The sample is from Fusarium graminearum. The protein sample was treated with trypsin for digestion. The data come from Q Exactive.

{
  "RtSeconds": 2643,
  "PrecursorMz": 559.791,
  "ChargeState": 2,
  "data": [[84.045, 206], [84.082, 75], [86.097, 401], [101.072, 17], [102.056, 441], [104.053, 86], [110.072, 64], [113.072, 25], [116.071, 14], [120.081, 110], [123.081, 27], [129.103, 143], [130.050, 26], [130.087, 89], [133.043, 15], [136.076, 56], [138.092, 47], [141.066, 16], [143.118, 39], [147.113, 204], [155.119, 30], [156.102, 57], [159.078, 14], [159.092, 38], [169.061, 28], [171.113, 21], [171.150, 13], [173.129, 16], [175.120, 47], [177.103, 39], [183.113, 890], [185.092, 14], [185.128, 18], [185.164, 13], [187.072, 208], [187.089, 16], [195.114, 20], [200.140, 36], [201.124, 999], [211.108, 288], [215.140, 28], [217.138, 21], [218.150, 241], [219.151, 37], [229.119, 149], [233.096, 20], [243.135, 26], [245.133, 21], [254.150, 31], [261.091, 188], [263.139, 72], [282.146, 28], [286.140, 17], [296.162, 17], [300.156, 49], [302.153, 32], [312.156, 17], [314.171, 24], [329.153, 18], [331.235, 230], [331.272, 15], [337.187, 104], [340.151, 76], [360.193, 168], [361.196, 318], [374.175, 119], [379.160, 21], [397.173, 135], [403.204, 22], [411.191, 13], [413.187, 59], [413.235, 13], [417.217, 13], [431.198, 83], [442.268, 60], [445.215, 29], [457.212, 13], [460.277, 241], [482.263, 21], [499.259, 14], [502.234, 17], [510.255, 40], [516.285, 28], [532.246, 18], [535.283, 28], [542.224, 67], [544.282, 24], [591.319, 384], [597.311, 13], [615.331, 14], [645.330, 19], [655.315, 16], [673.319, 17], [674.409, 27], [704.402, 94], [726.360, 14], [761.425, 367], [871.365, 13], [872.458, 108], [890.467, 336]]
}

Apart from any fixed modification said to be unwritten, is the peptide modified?
Nope.

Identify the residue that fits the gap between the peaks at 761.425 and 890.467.
The gap equals 129.042 and corresponds to glutamate (E), which has a residue mass of 129.043.

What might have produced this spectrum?
1. EVEGLMELAK (prob. 99%)

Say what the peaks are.
84.045: E-H2O immonium | 84.082: K-NH3 immonium | 86.097: L/I immonium | 102.056: a(1) | 104.053: M immonium | 129.103: y(1)-H2O | 130.087: y(1)-NH3 | 143.118: internal GL-CO | 147.113: y(1) | 159.078: internal EG-CO | 169.061: internal EG-H2O | 171.113: internal GL | 185.128: internal LA | 187.072: internal EG | 200.140: y(2)-H2O | 201.124: a(2) | 211.108: b(2)-H2O | 215.140: internal EL-CO | 217.138: internal LM-CO | 218.150: y(2) | 229.119: b(2) | 233.096: internal ME-CO | 243.135: internal EL | 245.133: internal LM | 261.091: internal ME | 282.146: internal EGL-H2O | 286.140: internal VEG | 296.162: y(5)²⁺ | 300.156: internal EGL | 302.153: internal GLM | 314.171: internal ELA | 331.235: y(3) | 340.151: b(3)-H2O | 374.175: internal LME | 397.173: b(4)-H2O | 431.198: internal EGLM | 442.268: y(4)-H2O | 445.215: internal MELA | 460.277: y(4) | 510.255: b(5)-H2O | 591.319: y(5) | 704.402: y(6) | 761.425: y(7) | 872.458: y(8)-H2O | 890.467: y(8)

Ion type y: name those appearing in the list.
y1, y2, y3, y4, y5, y6, y7 and y8.

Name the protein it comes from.
Alkyl transferase (FUG_LOCUS431655, A0A2H3FIY1, Gibberella zeae), residues 103 to 112.